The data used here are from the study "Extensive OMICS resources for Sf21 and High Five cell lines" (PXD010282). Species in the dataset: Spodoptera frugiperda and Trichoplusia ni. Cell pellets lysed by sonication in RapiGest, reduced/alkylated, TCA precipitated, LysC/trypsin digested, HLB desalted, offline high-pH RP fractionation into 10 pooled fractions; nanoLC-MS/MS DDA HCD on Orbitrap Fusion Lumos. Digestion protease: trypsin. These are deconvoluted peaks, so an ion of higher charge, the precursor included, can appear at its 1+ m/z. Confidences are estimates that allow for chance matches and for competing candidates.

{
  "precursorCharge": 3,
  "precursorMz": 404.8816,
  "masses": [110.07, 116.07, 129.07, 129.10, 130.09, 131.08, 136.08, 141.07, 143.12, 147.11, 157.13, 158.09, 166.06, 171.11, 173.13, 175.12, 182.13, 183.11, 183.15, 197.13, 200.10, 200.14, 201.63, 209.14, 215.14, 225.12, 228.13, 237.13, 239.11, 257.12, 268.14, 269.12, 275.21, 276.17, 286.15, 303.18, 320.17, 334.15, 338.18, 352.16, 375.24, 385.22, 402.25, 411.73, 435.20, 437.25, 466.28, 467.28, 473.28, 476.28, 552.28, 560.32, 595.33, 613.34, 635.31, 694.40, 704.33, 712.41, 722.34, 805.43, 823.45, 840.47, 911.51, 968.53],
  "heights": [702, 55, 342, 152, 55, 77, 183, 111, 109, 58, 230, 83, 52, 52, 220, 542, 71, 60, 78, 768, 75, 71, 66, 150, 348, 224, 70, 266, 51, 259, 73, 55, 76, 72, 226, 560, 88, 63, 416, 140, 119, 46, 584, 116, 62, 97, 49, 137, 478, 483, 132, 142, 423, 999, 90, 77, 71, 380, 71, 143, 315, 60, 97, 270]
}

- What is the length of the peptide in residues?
  Residue count: 11.

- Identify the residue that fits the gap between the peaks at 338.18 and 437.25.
  The peaks are 99.07 apart, matching valine (V) with residue mass 99.07.

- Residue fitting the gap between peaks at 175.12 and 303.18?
  Gap 128.06: glutamine (Q), residue mass 128.06.

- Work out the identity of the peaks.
  immonium H 110.07 | y1-NH3 158.09 | a2 173.13 | y1 175.12 | b2-H2O 183.11 | y3 2+ 201.63 | y2-NH3 286.15 | y2 303.18 | b3-H2O 320.17 | b3 338.18 | int. HVD 352.16 | y3-NH3 385.22 | y3 402.25 | b4 437.25 | y4 473.28 | b5 552.28 | y5 560.32 | b6-H2O 635.31 | b7-H2O 722.34

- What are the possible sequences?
  1) TVHVDTSAVQR, near certain, 99%

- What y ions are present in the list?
  y1, y2, y3, y4 and y5.

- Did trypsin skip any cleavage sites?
  No missed cleavages.

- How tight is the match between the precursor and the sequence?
  Theoretical m/z 404.8826; mass error -2.4 ppm.

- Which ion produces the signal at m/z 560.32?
  It is y5 at m/z 560.32: the last 5 residues (SAVQR), charge 1+.